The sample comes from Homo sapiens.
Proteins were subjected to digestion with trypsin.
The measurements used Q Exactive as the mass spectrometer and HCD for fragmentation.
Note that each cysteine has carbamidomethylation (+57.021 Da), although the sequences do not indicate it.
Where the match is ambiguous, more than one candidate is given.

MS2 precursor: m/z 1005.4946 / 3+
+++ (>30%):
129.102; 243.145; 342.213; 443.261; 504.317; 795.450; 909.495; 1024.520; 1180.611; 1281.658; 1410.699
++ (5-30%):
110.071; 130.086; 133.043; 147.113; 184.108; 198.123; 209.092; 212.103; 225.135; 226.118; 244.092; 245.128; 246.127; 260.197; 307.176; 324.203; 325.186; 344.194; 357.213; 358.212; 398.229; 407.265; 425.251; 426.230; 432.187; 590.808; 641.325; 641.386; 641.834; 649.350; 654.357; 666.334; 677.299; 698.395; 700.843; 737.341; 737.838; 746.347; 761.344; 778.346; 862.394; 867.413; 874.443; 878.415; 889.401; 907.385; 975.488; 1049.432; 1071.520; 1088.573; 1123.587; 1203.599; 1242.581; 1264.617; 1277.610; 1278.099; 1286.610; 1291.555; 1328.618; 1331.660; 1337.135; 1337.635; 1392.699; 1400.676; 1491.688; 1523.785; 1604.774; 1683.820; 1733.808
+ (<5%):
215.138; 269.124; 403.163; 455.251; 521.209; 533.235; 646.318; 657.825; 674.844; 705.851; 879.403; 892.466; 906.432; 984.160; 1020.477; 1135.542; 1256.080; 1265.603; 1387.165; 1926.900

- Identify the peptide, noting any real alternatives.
  1. NKVTPNGYTLDQCIQ(+0.98)TGVDNPGHPFIK | 99%

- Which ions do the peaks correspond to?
  147.113 (y1); 260.197 (y2); 407.265 (y3); 504.317 (y4); 698.395 (y6); 795.450 (y7); 398.229 (y7 2+); 909.495 (y8); 455.251 (y8 2+); 1024.520 (y9); 1123.587 (y10); 1180.611 (y11); 590.808 (y11 2+); 1281.658 (y12); 1410.699 (y13); 705.851 (y13 2+); 1523.785 (y14); 1683.820 (y15); 906.432 (y16 2+); 1926.900 (y17); 1286.610 (y23 2+); 1337.135 (y24 2+); 243.145 (b2); 342.213 (b3); 443.261 (b4); 654.357 (b6); 874.443 (b8); 975.488 (b9); 1088.573 (b10); 1203.599 (b11); 1331.660 (b12); 666.334 (b12 2+); 1491.688 (b13); 746.347 (b13 2+); 1604.774 (b14); 1733.808 (b15); 867.413 (b15 2+); 1256.080 (b23 2+); 129.102 (y1-H2O); 130.086 (y1-NH3); 892.466 (y8-NH3); 1392.699 (y13-H2O); 1277.610 (y23-H2O 2+); 1278.099 (y23-NH3 2+); 1328.618 (y24-NH3 2+); 225.135 (b2-H2O); 226.118 (b2-NH3); 324.203 (b3-H2O); 325.186 (b3-NH3); 425.251 (b4-H2O); 426.230 (b4-NH3); 657.825 (b12-NH3 2+); 737.341 (b13-H2O 2+); 737.838 (b13-NH3 2+); 184.108 (int(PN-CO)); 212.103 (int(PN)); 215.138 (int(TL)); 244.092 (int(DQ)); 245.128 (int(PF)); 269.124 (int(PNG)); 358.212 (int(PFI)); 403.163 (int(CIQ(+0.98))); 432.187 (int(PNGY)); 533.235 (int(PNGYT)); 646.318 (int(PNGYTL)); 110.071 (imm H); 133.043 (imm C(cam)); 1337.635 (y24 2+ 13C)

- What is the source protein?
  Creatine kinase S-type, mitochondrial (CKMT2, P17540), residues 78 to 104.

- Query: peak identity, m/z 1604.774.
  Peak m/z 1604.774 -> b14: the first 14 residues (NKVTPNGYTLDQCI), charge 1+.

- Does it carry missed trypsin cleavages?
  1, on the C-terminal side of K2.